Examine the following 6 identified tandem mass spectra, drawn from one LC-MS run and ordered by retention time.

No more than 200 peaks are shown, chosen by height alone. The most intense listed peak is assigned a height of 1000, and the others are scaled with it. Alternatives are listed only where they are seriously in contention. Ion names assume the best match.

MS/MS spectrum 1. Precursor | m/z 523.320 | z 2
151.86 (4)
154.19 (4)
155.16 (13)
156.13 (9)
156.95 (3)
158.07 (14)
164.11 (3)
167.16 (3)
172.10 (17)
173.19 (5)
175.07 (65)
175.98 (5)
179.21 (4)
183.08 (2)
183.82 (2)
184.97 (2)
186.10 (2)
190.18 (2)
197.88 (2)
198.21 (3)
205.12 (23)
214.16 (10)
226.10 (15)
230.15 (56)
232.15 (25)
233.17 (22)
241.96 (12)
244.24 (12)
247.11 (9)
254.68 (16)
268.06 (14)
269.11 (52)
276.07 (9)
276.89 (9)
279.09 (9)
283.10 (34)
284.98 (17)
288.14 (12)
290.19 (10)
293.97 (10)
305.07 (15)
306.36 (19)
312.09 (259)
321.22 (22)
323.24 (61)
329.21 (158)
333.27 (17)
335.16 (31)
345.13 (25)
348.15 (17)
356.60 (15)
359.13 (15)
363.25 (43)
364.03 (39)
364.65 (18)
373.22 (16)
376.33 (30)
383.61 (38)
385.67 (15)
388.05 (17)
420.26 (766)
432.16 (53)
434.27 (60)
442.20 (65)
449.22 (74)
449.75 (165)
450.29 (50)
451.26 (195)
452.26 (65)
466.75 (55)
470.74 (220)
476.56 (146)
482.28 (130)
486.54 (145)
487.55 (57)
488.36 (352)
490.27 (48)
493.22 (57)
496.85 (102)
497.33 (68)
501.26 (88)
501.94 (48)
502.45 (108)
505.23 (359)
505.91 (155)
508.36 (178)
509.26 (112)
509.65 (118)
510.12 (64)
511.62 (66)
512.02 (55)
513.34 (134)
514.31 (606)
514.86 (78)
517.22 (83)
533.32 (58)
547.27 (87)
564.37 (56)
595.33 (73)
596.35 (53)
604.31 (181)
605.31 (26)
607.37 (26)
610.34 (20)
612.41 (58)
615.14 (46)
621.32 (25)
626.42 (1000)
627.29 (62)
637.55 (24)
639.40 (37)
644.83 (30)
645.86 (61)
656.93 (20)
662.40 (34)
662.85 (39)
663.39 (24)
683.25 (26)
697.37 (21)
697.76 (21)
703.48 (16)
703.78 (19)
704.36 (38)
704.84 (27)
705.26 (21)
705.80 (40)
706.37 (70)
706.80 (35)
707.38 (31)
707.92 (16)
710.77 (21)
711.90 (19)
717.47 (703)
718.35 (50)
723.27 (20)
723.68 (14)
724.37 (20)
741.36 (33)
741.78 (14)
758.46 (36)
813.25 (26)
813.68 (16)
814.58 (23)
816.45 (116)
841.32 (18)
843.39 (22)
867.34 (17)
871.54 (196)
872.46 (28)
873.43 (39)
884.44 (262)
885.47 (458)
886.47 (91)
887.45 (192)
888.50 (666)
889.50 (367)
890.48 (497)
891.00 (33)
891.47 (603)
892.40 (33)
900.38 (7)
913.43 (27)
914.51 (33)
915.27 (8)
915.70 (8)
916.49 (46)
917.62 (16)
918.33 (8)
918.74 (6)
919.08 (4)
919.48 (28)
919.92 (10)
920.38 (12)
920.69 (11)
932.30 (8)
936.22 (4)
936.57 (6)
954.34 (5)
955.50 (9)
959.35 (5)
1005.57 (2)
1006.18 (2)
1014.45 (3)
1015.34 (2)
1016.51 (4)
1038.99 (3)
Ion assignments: 175.07 [y1 +R], 232.15 [y2 +G], 329.21 [y3 +P], 442.20 [y4 +L], 513.34 [y5 +A], 626.42 [y6 +L], 420.26 [b1 +[TMTpro]-D], 533.32 [b2 +L], 604.31 [b3 +A], 717.47 [b4 +L], 814.58 [b5 +P], 871.54 [b6 +G], 312.09 [y3-NH3], 505.23 [a2], 514.31 [precursor-H2O 2+], 605.31 [b3 isotope], 627.29 [y6 isotope], 718.35 [b4 isotope], 872.46 [b6 isotope]
Candidates:
1) [TMTpro]-DLALPGR | high
Elemental formula: C40[13C]7H81N11[15N]2O13
Intensity explained: 34%
Organism: Streptomyces formicae

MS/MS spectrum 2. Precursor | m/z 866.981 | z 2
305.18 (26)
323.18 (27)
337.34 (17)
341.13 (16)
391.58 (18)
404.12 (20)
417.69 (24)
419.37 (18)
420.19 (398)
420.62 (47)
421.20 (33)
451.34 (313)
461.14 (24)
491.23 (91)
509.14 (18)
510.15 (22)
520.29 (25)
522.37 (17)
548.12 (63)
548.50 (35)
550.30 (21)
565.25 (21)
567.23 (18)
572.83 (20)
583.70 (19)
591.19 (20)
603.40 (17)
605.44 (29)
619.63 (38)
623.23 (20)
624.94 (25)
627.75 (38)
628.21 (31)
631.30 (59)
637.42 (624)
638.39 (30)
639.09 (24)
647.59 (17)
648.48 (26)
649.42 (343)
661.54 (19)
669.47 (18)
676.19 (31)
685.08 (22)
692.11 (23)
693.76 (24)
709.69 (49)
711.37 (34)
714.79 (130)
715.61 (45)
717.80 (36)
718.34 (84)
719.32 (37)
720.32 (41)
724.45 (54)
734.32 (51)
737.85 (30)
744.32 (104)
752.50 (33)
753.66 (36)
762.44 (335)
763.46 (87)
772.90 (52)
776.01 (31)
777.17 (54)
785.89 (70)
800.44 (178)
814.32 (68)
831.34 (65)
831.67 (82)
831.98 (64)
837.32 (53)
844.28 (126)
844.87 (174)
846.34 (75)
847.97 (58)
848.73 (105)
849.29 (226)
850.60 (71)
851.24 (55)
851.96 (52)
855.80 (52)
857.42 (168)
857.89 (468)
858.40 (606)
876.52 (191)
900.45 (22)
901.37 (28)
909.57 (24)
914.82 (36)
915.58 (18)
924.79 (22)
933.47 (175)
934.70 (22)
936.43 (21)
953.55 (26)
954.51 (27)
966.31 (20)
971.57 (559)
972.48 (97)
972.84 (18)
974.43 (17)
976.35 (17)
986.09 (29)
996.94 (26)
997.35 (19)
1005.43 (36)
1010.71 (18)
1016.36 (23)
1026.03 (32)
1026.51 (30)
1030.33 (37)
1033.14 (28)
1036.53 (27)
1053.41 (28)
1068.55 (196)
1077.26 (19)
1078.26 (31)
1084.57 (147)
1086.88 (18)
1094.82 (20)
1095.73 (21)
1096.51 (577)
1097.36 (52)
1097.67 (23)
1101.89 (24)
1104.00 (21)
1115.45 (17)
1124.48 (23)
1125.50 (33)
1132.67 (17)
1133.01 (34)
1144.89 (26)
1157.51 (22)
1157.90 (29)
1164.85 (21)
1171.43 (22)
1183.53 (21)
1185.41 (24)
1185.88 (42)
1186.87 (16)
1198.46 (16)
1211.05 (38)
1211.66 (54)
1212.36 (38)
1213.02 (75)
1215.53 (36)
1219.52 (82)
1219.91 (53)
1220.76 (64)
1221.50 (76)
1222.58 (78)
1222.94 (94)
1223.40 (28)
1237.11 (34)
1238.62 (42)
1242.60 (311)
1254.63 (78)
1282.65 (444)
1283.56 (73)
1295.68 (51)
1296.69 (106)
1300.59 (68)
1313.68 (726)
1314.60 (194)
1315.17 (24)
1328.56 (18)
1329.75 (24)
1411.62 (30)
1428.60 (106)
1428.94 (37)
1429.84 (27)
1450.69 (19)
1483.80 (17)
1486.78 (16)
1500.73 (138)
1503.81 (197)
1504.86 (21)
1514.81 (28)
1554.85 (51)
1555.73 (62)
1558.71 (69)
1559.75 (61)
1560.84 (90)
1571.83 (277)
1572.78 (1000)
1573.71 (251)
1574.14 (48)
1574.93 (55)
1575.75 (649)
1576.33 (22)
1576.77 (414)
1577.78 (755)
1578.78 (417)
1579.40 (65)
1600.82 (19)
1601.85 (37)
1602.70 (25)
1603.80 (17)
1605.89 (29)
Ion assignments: 451.34 [y1 +K[TMTpro]], 637.42 [y2 +W], 800.44 [y3 +Y], 857.42 [y4 +G], 971.57 [y5 +N], 1084.57 [y6 +I], 1242.60 [y8 +GT], 1313.68 [y9 +A], 420.19 [b1 +[TMTpro]-D], 491.23 [b2 +A], 649.42 [b4 +GT], 762.44 [b5 +I], 876.52 [b6 +N], 933.47 [b7 +G], 1096.51 [b8 +Y], 1282.65 [b9 +W], 954.51 [y5-NH3], 1295.68 [y9-H2O], 1296.69 [y9-NH3], 631.30 [b4-H2O], 520.29 [a3], 1068.55 [a8], 857.89 [precursor-H2O 2+], 638.39 [y2 isotope], 763.46 [b5 isotope], 972.48 [y5 isotope], 1097.36 [b8 isotope], 1283.56 [b9 isotope], 1314.60 [y9 isotope]
Candidates:
1) [TMTpro]-DAGTINGYWK[TMTpro] | high
Elemental formula: C67[13C]14H123N15[15N]4O22
Intensity explained: 39%
Organism: Streptomyces formicae

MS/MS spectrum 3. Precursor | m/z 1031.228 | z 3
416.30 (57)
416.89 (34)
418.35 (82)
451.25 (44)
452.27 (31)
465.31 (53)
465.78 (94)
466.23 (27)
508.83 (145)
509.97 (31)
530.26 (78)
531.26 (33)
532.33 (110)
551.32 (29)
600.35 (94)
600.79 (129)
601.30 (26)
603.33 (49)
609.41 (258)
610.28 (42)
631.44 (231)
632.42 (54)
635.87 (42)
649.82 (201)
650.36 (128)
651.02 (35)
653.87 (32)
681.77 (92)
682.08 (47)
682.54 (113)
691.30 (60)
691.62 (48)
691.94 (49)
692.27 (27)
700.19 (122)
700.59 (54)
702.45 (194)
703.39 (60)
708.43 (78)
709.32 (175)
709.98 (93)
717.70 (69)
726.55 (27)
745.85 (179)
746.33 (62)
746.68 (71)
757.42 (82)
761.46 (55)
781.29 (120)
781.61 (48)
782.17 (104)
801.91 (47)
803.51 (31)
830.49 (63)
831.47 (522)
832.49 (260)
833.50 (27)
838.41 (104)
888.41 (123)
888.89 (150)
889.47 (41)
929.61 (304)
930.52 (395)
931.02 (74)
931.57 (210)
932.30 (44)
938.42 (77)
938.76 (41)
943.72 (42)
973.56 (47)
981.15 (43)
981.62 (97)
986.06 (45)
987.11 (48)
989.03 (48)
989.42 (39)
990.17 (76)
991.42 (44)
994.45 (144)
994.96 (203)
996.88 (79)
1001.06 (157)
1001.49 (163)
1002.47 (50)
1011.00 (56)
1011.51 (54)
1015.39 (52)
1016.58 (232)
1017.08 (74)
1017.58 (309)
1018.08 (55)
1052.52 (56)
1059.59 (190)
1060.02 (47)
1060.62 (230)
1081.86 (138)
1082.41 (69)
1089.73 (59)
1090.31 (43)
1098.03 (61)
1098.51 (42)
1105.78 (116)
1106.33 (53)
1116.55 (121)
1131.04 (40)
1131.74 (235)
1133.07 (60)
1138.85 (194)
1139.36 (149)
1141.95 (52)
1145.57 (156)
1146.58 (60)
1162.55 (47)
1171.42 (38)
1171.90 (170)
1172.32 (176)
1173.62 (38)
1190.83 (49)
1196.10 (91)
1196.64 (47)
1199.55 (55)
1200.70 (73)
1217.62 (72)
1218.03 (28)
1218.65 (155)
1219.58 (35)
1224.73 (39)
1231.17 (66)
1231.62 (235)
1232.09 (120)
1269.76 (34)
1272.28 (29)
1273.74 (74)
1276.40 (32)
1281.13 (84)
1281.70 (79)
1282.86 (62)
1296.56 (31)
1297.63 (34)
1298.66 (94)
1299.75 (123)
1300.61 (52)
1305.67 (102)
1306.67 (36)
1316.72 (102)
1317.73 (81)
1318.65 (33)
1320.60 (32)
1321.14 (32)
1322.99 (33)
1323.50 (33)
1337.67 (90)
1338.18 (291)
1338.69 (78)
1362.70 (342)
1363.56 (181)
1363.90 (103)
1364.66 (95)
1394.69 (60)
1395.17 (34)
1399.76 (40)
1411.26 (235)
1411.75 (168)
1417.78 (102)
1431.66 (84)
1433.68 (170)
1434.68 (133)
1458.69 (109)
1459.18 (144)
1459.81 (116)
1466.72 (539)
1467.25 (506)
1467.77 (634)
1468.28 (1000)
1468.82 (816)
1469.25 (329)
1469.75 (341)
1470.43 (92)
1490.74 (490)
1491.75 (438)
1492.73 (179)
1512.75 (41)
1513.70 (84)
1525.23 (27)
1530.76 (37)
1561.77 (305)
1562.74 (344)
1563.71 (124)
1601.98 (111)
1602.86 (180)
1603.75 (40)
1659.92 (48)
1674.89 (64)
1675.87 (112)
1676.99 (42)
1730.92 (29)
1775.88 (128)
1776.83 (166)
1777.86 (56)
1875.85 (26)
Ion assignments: 761.46 [y4], 832.49 [y5 +A], 929.61 [y6 +P], 1016.58 [y7 +S], 508.83 [y7 2+], 1145.57 [y8 +E], 1305.67 [y9 +C[Carbamidomethyl]], 1362.70 [y10 +G], 1433.68 [y11 +A], 1490.74 [y12 +G], 745.85 [y12 2+], 1561.77 [y13 +A], 781.29 [y13 2+], 1674.89 [y14 +L], 838.41 [y14 2+], 1775.88 [y15 +T], 888.41 [y15 2+], 1017.08 [y18 2+ +GTV], 1196.10 [y21 2+ +EVE], 1231.62 [y22 2+ +A], 1281.13 [y23 2+ +V], 1338.18 [y24 2+ +N], 418.35 [b1 +[TMTpro]-L], 532.33 [b2 +N], 631.44 [b3 +V], 702.45 [b4 +A], 831.47 [b5 +E], 930.52 [b6 +V], 1059.59 [b7 +E], 1116.55 [b8 +G], 1217.62 [b9 +T], 1316.72 [b10 +V], 1417.78 [b11 +T], 1530.76 [b12 +L], 1601.98 [b13 +A], 1459.18 [b24 2+], 1298.66 [b10-H2O], 1399.76 [b11-H2O], 1081.86 [y19 2+ or b19 2+], 632.42 [b3 isotope], 703.39 [b4 isotope], 833.50 [y5 isotope], 1146.58 [y8 isotope], 1306.67 [y9 isotope], 1317.73 [b10 isotope], 1363.56 [y10 isotope], 1434.68 [y11 isotope], 1491.75 [y12 isotope], 1562.74 [y13 isotope], 1776.83 [y15 isotope]
Candidates:
1) [TMTpro]-LNVAEVEGTVTLAGAGC[Carbamidomethyl]ESPAGK[TMTpro]PR | high
Elemental formula: C120[13C]14H225N33[15N]4O43S
Intensity explained: 35%
Organism: Streptomyces formicae

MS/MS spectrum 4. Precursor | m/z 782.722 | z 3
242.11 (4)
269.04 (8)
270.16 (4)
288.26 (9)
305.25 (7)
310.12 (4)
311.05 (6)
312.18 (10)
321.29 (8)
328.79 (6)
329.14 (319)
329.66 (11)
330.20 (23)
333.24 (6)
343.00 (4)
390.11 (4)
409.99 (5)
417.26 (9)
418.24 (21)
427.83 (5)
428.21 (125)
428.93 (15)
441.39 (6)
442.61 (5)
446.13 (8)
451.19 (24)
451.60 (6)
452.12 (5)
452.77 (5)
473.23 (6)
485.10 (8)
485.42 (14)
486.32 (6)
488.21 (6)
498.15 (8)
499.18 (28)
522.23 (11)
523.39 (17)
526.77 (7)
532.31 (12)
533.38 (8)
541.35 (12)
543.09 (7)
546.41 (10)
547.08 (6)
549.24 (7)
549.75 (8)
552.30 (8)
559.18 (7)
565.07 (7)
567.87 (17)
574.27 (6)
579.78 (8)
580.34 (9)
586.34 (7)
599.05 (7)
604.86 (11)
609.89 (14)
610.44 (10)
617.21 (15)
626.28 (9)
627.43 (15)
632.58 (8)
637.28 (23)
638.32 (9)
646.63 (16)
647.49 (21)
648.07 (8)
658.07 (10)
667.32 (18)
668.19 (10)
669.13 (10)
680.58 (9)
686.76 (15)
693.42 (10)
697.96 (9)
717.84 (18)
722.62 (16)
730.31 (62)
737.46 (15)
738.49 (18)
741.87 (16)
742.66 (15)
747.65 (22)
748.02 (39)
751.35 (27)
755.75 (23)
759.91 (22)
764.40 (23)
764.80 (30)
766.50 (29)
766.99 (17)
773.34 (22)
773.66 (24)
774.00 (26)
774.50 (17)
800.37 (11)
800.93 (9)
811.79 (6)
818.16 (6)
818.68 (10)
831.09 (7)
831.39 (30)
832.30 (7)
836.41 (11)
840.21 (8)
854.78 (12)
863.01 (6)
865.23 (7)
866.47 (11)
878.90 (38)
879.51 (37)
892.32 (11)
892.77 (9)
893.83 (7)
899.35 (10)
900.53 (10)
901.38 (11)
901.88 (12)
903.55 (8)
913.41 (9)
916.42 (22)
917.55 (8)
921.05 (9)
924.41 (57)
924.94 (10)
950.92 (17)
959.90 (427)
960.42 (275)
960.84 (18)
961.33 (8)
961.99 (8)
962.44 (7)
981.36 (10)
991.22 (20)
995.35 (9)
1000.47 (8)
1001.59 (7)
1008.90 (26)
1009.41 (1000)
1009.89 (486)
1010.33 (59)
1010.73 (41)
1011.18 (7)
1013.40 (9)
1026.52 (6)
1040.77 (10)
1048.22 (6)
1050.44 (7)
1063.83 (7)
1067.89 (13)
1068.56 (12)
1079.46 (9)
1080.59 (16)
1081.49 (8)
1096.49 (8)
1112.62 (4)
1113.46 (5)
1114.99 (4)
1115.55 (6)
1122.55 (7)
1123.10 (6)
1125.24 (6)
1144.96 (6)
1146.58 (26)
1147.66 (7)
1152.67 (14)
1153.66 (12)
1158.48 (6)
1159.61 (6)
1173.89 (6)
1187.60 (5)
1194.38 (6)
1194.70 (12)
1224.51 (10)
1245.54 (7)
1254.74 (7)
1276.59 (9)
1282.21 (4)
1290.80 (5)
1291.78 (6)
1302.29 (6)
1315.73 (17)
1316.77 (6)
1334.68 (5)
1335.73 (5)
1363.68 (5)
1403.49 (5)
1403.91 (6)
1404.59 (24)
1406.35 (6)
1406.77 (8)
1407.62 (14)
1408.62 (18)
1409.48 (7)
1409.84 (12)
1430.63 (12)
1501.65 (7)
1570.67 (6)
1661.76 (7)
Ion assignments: 329.14 [y3 +PGR], 428.21 [y4 +V], 499.18 [y5 +A], 916.42 [y8 +AC[Carbamidomethyl]W], 751.35 [b12 2+], 831.39 [b13 2+ +C[Carbamidomethyl]], 924.41 [b14 2+ +W], 959.90 [b15 2+ +A], 1009.41 [b16 2+ +V], 766.50 [a5], 917.55 [y8 isotope]
Candidates:
1) [TMTpro]-AFTGIDATAYDAC[Carbamidomethyl]WAVPGR | fairly high
Elemental formula: C99[13C]7H157N25[15N]2O31S
Intensity explained: 42%
Organism: Streptomyces formicae

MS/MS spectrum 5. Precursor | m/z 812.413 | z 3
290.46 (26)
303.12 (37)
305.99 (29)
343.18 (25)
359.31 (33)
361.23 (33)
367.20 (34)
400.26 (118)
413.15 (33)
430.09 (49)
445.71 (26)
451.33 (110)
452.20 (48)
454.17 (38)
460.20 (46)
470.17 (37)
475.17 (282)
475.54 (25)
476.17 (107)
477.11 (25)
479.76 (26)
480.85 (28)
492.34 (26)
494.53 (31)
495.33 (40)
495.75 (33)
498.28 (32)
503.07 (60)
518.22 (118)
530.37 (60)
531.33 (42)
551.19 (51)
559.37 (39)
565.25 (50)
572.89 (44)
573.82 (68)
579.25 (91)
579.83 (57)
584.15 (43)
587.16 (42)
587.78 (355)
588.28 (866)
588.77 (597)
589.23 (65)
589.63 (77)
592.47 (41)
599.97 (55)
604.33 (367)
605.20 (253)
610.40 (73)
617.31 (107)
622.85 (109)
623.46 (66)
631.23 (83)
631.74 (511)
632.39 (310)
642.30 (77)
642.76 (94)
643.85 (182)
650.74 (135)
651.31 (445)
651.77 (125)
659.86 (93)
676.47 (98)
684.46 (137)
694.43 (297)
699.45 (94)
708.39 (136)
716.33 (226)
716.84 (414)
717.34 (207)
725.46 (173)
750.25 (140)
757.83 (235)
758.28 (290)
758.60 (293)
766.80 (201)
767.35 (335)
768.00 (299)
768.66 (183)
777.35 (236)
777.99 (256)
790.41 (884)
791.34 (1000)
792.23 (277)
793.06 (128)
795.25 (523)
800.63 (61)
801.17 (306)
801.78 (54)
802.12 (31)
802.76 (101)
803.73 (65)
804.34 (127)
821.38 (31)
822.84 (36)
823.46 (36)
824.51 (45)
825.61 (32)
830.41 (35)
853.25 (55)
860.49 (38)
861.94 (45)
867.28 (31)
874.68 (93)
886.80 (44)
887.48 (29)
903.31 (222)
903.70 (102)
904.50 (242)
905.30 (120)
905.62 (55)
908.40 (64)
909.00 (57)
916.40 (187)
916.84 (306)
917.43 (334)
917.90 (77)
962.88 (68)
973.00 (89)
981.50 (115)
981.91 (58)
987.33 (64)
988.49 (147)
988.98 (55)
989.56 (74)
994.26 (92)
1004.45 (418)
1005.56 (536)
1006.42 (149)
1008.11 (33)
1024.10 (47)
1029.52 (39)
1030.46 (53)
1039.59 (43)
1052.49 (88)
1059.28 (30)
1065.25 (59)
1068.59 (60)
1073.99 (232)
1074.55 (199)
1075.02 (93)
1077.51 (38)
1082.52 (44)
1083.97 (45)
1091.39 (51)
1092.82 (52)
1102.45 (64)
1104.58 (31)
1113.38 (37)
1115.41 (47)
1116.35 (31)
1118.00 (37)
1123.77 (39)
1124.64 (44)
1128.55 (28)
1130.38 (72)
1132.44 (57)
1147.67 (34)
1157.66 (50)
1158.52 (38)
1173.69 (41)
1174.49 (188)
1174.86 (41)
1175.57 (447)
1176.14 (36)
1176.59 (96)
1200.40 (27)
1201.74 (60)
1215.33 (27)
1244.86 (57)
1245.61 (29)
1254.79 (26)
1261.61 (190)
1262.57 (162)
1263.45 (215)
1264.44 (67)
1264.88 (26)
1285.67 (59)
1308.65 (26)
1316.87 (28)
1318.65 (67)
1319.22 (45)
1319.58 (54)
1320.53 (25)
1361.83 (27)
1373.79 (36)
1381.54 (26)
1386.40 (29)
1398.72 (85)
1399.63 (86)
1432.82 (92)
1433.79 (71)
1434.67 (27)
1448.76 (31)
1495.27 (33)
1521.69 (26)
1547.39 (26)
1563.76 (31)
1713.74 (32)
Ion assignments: 361.23 [y3 +ADR], 475.17 [y4 +N], 604.33 [y5 +E], 790.41 [y6 +W], 1004.45 [y8 +TL], 588.28 [y10 2+ +GI], 631.74 [y11 2+ +S], 518.22 [b2 +[TMTpro]-NV], 874.68 [b5 +LQD], 988.49 [b6 +N], 1318.65 [b9 +WSG], 659.86 [b9 2+], 716.84 [b10 2+ +I], 767.35 [b11 2+ +T], 916.84 [b13 2+ +LW], 981.50 [b14 2+ +E], 1073.99 [b16 2+ +NA], 903.31 [y15 2+ or y7], 1174.49 [y10 or b7], 1261.61 [y11 or b8]
Candidates:
1) [TMTpro]-NVLQDNWSGITLWENADR | fairly high
Elemental formula: C101[13C]7H164N28[15N]2O34
Intensity explained: 25%
Organism: Streptomyces formicae

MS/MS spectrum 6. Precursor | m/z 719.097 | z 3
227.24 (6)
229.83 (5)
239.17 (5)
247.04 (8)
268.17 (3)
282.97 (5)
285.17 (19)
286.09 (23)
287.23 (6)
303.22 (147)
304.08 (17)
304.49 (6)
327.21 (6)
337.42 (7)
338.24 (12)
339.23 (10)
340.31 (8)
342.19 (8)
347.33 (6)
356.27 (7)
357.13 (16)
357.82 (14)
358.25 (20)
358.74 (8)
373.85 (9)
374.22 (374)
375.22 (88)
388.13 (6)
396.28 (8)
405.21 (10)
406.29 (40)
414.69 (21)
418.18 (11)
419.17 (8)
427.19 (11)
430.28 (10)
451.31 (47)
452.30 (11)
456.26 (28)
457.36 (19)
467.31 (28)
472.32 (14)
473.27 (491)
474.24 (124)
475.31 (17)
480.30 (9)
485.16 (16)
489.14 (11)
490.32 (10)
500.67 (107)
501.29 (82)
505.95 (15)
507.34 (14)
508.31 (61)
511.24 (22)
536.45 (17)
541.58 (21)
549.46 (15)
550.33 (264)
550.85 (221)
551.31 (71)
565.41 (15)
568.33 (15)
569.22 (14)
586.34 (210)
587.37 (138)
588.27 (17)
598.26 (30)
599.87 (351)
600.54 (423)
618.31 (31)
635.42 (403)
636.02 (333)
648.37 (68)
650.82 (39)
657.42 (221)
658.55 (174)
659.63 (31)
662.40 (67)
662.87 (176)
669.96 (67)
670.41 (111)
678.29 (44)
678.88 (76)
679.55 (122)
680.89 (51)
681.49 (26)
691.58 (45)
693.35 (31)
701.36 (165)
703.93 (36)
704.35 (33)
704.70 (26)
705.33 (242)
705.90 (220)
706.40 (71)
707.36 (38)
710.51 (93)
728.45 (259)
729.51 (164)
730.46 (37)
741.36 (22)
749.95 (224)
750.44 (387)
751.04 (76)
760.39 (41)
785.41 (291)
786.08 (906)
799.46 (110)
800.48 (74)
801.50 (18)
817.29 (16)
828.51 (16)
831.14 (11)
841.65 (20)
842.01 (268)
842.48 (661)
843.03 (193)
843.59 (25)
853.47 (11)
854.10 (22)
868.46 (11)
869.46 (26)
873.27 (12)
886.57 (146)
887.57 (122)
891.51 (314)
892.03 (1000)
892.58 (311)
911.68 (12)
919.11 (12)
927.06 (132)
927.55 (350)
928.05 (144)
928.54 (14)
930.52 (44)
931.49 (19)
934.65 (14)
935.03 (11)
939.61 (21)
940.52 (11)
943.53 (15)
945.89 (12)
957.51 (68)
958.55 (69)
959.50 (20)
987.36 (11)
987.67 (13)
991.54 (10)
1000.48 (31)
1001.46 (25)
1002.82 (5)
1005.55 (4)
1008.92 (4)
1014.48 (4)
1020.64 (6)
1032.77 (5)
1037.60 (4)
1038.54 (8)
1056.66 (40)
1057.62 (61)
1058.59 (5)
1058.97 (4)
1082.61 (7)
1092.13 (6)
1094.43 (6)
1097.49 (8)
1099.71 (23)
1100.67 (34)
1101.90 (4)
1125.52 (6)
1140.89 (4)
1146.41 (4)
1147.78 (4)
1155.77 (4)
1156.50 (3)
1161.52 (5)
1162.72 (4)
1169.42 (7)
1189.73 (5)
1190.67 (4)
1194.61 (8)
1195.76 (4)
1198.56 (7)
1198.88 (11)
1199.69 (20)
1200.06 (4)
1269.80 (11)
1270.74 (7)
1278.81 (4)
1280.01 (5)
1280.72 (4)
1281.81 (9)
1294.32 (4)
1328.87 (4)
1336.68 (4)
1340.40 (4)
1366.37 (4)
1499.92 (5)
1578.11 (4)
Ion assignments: 303.22 [y2 +QR], 374.22 [y3 +A], 473.27 [y4 +V], 586.34 [y5 +L], 657.42 [y6 +A], 728.45 [y7 +A], 799.46 [y8 +A], 886.57 [y9 +S], 957.51 [y10 +A], 1056.66 [y11 +V], 406.29 [b1 +[TMTpro]-T], 1000.48 [b7], 1099.71 [b8 +V], 550.33 [b8 2+], 599.87 [b9 2+ +V], 635.42 [b10 2+ +A], 678.88 [b11 2+ +S], 750.44 [b13 2+ +AA], 785.41 [b14 2+ +A], 842.48 [b15 2+ +L], 892.03 [b16 2+ +V], 927.55 [b17 2+ +A], 456.26 [y4-NH3], 710.51 [y7-H2O], 869.46 [y9-NH3], 669.96 [b11-H2O 2+], 705.33 [b12-H2O 2+], 375.22 [y3 isotope], 474.24 [y4 isotope], 800.48 [y8 isotope], 1001.46 [b7 isotope]
Candidates:
1) [TMTpro]-TPVILDGVVASAAALVAQR | fairly high
Elemental formula: C90[13C]7H168N24[15N]2O28
Intensity explained: 47%
Organism: Streptomyces formicae

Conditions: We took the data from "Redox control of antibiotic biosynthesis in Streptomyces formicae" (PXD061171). Sample species: Streptomyces formicae. Recorded for this sample: material: whole-cell biomass; medium: SFM agar; time: 5 days growth. Proteolysis was carried out with trypsin. Spectra from Orbitrap Eclipse, fragmentation method CID. Low-resolution MS/MS; allow 0.5 m/z on fragment masses.